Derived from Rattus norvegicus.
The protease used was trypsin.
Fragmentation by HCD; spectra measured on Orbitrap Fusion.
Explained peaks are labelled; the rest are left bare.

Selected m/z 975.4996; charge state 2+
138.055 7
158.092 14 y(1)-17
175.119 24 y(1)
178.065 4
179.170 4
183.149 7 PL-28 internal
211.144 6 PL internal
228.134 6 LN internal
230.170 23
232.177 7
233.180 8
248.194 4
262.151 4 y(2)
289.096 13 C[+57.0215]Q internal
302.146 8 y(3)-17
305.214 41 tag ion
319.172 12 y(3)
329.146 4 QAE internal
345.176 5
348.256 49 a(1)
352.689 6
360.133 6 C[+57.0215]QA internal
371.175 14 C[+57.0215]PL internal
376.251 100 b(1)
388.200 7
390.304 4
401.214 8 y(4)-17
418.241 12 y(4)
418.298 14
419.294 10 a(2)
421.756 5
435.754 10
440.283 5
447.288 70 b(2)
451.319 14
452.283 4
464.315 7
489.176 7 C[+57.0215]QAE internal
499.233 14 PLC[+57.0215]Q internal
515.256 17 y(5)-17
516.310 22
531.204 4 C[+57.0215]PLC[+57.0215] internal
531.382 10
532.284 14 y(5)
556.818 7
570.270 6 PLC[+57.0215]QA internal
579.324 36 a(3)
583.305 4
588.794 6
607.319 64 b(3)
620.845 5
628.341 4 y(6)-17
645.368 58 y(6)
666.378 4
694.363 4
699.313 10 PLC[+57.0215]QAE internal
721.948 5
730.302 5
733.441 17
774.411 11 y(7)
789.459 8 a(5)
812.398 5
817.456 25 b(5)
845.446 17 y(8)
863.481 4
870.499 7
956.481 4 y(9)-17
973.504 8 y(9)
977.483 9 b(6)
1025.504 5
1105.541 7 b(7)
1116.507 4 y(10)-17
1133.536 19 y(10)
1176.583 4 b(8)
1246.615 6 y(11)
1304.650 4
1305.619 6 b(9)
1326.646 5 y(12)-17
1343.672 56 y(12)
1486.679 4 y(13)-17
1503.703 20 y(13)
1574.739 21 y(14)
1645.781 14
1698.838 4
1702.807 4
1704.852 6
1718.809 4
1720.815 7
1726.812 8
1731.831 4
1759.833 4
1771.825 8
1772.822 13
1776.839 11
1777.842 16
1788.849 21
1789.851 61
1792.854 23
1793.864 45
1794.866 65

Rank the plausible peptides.
[+304.2071]-AAC[+57.0215]PLC[+57.0215]QAELNVGSR
Match confidence: firm

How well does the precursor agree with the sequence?
A theoretical m/z of 975.4965 puts the error at +3.2 ppm.

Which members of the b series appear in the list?
b1, b2, b3, b5, b6, b7, b8 and b9.